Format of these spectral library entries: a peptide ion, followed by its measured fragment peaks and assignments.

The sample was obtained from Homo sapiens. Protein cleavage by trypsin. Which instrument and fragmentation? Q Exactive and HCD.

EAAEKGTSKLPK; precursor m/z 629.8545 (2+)
    101.11 <0.01> = immonium K
    110.07 <0.02>
    129.10 <0.19> = y1-18
    130.09 <0.01> = y1-17
    147.11 <0.10> = y1
    157.34 <0.04>
    157.35 <0.01>
    185.16 <0.12>
    201.09 <0.05> = b2
    213.16 <0.21>
    226.15 <0.19> = y2-18
    240.13 <0.01>
    244.17 <1.00> = y2
    244.18 <0.02>
    244.18 <0.01>
    266.16 <0.03>
    270.18 <0.04>
    271.18 <0.05>
    285.16 <0.04>
    296.16 <0.02>
    339.20 <0.03>
    340.20 <0.04>
    341.18 <0.04>
    342.18 <0.06>
    343.19 <0.06>
    356.23 <0.04>
    357.23 <0.05>
    358.21 <0.04>
    358.23 <0.05>
    359.21 <0.07>
    382.18 <0.02>
    383.18 <0.03>
    384.22 <0.12>
    385.23 <0.18>
    386.23 <0.19>
    398.20 <0.06>
    399.21 <0.17>
    415.23 <0.09>
    416.23 <0.20>
    417.23 <0.29>
    465.25 <0.01>
    466.25 <0.05>
    483.28 <0.03>
    487.29 <0.02>
    502.30 <0.01>
    512.29 <0.01>
    513.29 <0.08>
    521.77 <0.03>
    529.32 <0.04>
    530.32 <0.15>
    541.29 <0.05>
    565.33 <0.02> = y11^2+
    594.35 <0.10>
    611.38 <0.06>
    612.36 <0.11>
    615.38 <0.01>
    620.85 <0.13> = p-18^2+
    730.44 <0.09> = y7
    858.54 <0.04> = y8
    902.45 <0.03> = b9
    979.52 <0.03>
    987.57 <0.01> = y9
    997.53 <0.11> = b10-18
    1015.54 <0.10> = b10
Reliability: very strong